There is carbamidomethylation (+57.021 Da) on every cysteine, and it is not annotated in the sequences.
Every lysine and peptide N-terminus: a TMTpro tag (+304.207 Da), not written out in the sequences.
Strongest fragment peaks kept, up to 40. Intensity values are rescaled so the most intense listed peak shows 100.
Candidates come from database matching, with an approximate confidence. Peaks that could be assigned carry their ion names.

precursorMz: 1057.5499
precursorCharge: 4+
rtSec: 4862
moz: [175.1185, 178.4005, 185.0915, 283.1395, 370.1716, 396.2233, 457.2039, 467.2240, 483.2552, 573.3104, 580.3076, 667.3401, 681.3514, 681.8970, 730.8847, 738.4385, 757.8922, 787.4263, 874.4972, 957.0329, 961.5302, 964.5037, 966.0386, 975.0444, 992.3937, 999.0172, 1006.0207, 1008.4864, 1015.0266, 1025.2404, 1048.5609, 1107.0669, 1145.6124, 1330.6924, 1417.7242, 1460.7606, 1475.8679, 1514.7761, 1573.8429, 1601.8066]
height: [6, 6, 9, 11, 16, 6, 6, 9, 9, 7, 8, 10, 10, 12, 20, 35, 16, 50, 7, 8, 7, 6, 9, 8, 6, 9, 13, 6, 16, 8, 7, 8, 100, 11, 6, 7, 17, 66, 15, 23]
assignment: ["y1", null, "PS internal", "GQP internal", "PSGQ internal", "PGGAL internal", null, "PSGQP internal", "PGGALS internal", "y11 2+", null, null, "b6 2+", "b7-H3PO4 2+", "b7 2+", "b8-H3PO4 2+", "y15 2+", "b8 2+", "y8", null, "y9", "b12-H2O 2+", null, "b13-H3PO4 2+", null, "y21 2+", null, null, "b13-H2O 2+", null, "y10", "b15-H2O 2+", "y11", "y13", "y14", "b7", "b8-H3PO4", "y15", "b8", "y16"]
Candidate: AKS(ph)QEEVLPSSTTPSPGGALSPSGQPSSSATEVVLR [90%]
PTMs: phosphorylation on S3
Theoretical neutral mass: 4226.1605 Da
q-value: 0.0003
Protein match: Bridging integrator 2 (BIN2, Q9UBW5)
Position in protein: 355-390
Organism: Homo sapiens
Order taken from the database: A1-E6, P9-S15, P16-L20, G24-Q25, S29-L35

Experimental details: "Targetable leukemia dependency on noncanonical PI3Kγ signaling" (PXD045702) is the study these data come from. Species sampled: Homo sapiens. Sample details: extract: phosphopeptide enrichment (Fe-NTA). Digest: trypsin. Fragmentation by HCD; spectra measured on Orbitrap Fusion Lumos.